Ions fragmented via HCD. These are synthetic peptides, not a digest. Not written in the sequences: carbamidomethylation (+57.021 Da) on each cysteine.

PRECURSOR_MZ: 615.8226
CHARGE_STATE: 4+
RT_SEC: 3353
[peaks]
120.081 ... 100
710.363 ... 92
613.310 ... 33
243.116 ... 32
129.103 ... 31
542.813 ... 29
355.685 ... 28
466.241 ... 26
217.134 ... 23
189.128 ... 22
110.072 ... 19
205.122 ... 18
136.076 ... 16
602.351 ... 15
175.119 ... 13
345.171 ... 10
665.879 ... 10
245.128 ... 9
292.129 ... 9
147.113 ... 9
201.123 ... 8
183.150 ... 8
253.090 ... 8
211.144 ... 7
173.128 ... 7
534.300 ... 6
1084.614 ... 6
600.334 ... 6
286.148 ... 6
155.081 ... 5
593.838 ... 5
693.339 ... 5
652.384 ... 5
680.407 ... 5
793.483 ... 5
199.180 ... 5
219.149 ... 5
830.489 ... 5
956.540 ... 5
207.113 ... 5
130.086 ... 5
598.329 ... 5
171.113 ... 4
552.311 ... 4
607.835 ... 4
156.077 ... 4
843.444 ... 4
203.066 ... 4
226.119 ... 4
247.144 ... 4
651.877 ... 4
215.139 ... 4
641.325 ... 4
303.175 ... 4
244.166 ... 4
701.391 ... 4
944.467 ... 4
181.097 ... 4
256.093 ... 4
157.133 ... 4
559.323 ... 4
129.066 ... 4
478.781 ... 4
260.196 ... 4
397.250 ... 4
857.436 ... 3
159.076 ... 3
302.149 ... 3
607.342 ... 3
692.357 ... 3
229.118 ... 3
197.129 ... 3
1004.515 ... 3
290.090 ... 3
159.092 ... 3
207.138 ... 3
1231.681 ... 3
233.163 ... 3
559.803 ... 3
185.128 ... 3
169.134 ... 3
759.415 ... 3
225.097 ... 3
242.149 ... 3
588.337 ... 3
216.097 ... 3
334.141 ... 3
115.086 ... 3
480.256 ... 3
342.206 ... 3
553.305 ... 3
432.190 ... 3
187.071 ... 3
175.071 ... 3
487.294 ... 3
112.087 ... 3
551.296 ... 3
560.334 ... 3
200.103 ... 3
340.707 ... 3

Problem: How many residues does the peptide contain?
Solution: A total of 20 residues.

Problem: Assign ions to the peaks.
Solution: 175.119 = y1, 303.175 = y2, 466.241 = y3, 613.310 = y4, 710.363 = y5, 355.685 = y5(2+), 857.436 = y6, 944.467 = y7, 680.407 = b6, 340.707 = b6(2+), 793.483 = b7, 397.250 = b7(2+), 478.781 = b8(2+), 1084.614 = b9, 542.813 = b9(2+), 1231.681 = b10, 665.879 = b11(2+), 701.391 = b12(2+), 286.148 = y2-NH3, 693.339 = y5-NH3, 534.300 = b9-NH3(2+), 607.342 = b10-H2O(2+), 607.835 = b10-NH3(2+), 159.076 = internal AD-CO, 171.113 = internal VA, 173.128 = internal LS-CO, 175.071 = internal DS-CO, 187.071 = internal AD, 197.129 = internal LT-H2O, 201.123 = internal LS, 203.066 = internal DS, 215.139 = internal LT, 217.134 = internal FP-CO, 219.149 = internal FV-CO, 225.097 = internal SH, 245.128 = internal FP, 247.144 = internal FV, 292.129 = internal YQ, 110.072 = imm. H, 112.087 = imm. R-NH3, 120.081 = imm. F, 136.076 = imm. Y

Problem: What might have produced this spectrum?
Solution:
- KLTLSHIYQFVADSFPFYQR | 0.99

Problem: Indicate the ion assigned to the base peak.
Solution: m/z 120.081: imm. F, the immonium ion of phenylalanine.